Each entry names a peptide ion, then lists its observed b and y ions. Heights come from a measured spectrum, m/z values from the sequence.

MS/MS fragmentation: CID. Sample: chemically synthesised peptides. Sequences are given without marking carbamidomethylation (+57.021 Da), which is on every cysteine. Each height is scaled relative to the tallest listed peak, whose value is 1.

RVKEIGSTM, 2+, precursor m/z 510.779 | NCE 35
150.06/0.07 [y1]  251.11/0.60 [y2]
256.18/0.12 [b2]  313.70/0.07 [b5 2+]
338.14/0.07 [y3]  342.21/0.14 [b6 2+]
383.19/0.10 [y7 2+]  384.27/0.57 [b3]
385.73/0.12 [b7 2+]  395.16/0.14 [y4]
436.25/0.55 [b8 2+]  513.31/0.05 [b4]
626.40/1.00 [b5]  637.29/0.07 [y6]
683.42/0.67 [b6]  765.38/0.10 [y7]
770.45/0.52 [b7]  864.45/0.05 [y8]
871.50/0.12 [b8]

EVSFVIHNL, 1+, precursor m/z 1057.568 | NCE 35
383.20/0.70 [y3]  463.22/0.04 [b4]
496.29/0.37 [y4]  562.29/0.11 [b5]
595.36/0.12 [y5]  675.37/0.10 [b6]
742.42/0.12 [y6]  812.43/0.93 [b7]
829.46/0.21 [y7]  926.47/1.00 [b8]
928.53/0.07 [y8]

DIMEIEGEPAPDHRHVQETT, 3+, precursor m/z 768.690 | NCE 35
229.12/0.03 [b2]  360.16/0.04 [b3]
489.20/0.17 [b4]  504.25/0.02 [y8 2+]
602.29/0.10 [b5]  610.29/0.06 [y10 2+]
645.81/0.02 [y11 2+]  694.34/0.54 [y12 2+]
714.34/0.02 [y6]  731.33/0.13 [b6]
758.86/0.03 [y13 2+]  787.37/0.78 [y14 2+]
788.35/0.19 [b7]  851.89/1.00 [y15 2+]
864.39/0.01 [b15 2+]  908.43/0.95 [y16 2+]
913.93/0.03 [b16 2+]  917.39/0.08 [b8]
972.96/0.64 [y17 2+]  977.96/0.03 [b17 2+]
1007.50/0.03 [y8]  1038.48/0.83 [y18 2+]
1042.48/0.05 [b18 2+]  1085.48/0.02 [b10]
1093.00/0.03 [b19 2+]

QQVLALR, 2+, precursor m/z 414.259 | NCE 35
175.12/0.16 [y1]  257.12/0.06 [b2]
286.20/0.06 [y5 2+]  288.20/0.85 [y2]
356.19/0.02 [b3]  359.24/1.00 [y3]
472.32/0.53 [y4]  571.39/0.31 [y5]

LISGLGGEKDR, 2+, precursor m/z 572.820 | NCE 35
175.12/0.13 [y1]  227.18/0.10 [b2]
290.15/0.03 [y2]  314.21/0.04 [b3]
331.17/0.09 [y6 2+]  371.23/0.13 [b4]
387.71/0.06 [y7 2+]  416.22/0.18 [y8 2+]
418.24/0.11 [y3]  428.25/0.06 [b9 2+]
459.74/1.00 [y9 2+]  484.31/0.10 [b5]
485.76/0.02 [b10 2+]  516.28/0.27 [y10 2+]
541.33/0.09 [b6]  547.28/0.06 [y4]
598.36/0.02 [b7]  604.30/0.15 [y5]
661.33/0.62 [y6]  727.40/0.04 [b8]
774.41/0.09 [y7]  831.43/0.16 [y8]
855.49/0.02 [b9]  918.46/0.78 [y9]
970.52/0.26 [b10]  1031.55/0.02 [y10]

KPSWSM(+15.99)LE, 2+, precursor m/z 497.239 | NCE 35
148.06/0.34 [y1]  226.15/0.07 [b2]
250.14/0.59 [b4 2+]  261.14/0.17 [y2]
313.19/0.05 [b3]  367.17/0.07 [b6 2+]
408.18/0.27 [y3]  423.71/0.61 [b7 2+]
586.30/0.07 [b5]  681.29/0.05 [y5]
733.33/0.37 [b6]  768.32/0.05 [y6]
846.42/1.00 [b7]

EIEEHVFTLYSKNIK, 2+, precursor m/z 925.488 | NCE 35
374.24/0.12 [y3]  502.33/0.04 [y4]
589.37/0.19 [y5]  606.85/0.12 [y10 2+]
638.28/0.19 [b5]  675.38/0.27 [y11 2+]
737.35/0.50 [b6]  738.87/0.15 [b12 2+]
739.90/0.15 [y12 2+]  752.43/0.31 [y6]
795.89/0.23 [b13 2+]  804.43/0.15 [y13 2+]
852.44/0.27 [b14 2+]  865.51/0.23 [y7]
884.41/0.35 [b7]  966.56/0.35 [y8]
985.46/0.08 [b8]  1098.55/0.15 [b9]
1113.63/1.00 [y9]  1212.70/0.46 [y10]
1261.61/0.23 [b10]  1348.64/0.08 [b11]
1349.76/0.15 [y11]  1476.74/0.08 [b12]
1478.80/0.08 [y12]

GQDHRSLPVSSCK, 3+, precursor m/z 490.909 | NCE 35
186.09/0.04 [b2]  197.59/0.03 [y3 2+]
297.64/0.04 [b5 2+]  301.11/0.03 [b3]
307.14/0.03 [y2]  339.17/0.52 [y6 2+]
341.16/0.11 [b6 2+]  394.18/0.04 [y3]
395.71/0.02 [y7 2+]  397.70/1.00 [b7 2+]
438.17/0.03 [b4]  439.23/0.02 [y8 2+]
446.23/0.10 [b8 2+]  481.21/0.40 [y4]
495.76/0.01 [b9 2+]  517.28/0.06 [y9 2+]
539.28/0.04 [b10 2+]  580.28/0.12 [y5]
582.79/0.02 [b11 2+]  585.81/0.21 [y10 2+]
594.27/0.03 [b5]  643.32/0.44 [y11 2+]
662.81/0.04 [b12 2+]  677.33/0.84 [y6]
681.31/0.02 [b6]  790.41/0.01 [y7]
794.39/0.31 [b7]  877.44/0.02 [y8]

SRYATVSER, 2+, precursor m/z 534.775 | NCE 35
175.12/0.41 [y1]  244.14/0.22 [b2]
245.63/0.03 [y4 2+]  304.16/0.05 [y2]
391.19/0.24 [y3]  407.20/0.06 [b3]
478.24/0.09 [b4]  490.26/0.21 [y4]
491.26/0.13 [y8 2+]  579.29/0.12 [b5]
591.31/0.40 [y5]  662.35/0.52 [y6]
678.36/0.36 [b6]  765.39/0.21 [b7]
825.41/1.00 [y7]  894.43/0.72 [b8]

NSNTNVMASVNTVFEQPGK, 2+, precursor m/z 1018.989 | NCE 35
301.19/0.14 [y3]  417.17/0.03 [b4]
429.25/0.05 [y4]  510.26/0.01 [y9 2+]
531.22/0.07 [b5]  558.29/0.24 [y5]
559.80/0.06 [y10 2+]  603.31/0.03 [y11 2+]
630.28/0.25 [b6]  638.83/0.03 [y12 2+]
704.35/0.02 [y13 2+]  705.36/0.64 [y6]
753.88/0.08 [y14 2+]  804.43/0.09 [y7]
832.36/0.15 [b8]  861.43/0.08 [y16 2+]
905.47/0.15 [y8]  918.45/0.03 [y17 2+]
919.39/0.11 [b9]  961.97/0.07 [y18 2+]
1118.58/0.28 [y10]  1132.51/0.03 [b11]
1205.62/0.72 [y11]  1233.55/0.07 [b12]
1276.65/0.45 [y12]  1332.62/0.14 [b13]
1407.69/1.00 [y13]  1479.69/0.02 [b14]
1506.76/0.18 [y14]  1608.73/0.09 [b15]
1620.81/0.17 [y15]  1721.85/0.03 [y16]
1736.79/0.41 [b16]  1890.87/0.02 [b18]

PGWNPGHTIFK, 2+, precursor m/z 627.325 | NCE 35
294.18/0.11 [y2]  341.16/0.15 [b3]
373.67/0.01 [b7 2+]  400.23/0.02 [y7 2+]
407.27/0.04 [y3]  424.20/0.04 [b8 2+]
455.20/0.37 [b4]  457.25/0.02 [y8 2+]
480.74/0.04 [b9 2+]  508.31/0.15 [y4]
550.29/0.17 [y9 2+]  552.26/0.05 [b5]
554.27/0.10 [b10 2+]  578.80/0.19 [y10 2+]
609.28/0.53 [b6]  645.37/0.04 [y5]
702.39/0.09 [y6]  746.34/0.14 [b7]
799.45/1.00 [y7]  847.38/0.06 [b8]
913.49/0.27 [y8]  960.47/0.20 [b9]
1099.57/0.05 [y9]  1107.54/0.15 [b10]
1156.59/0.04 [y10]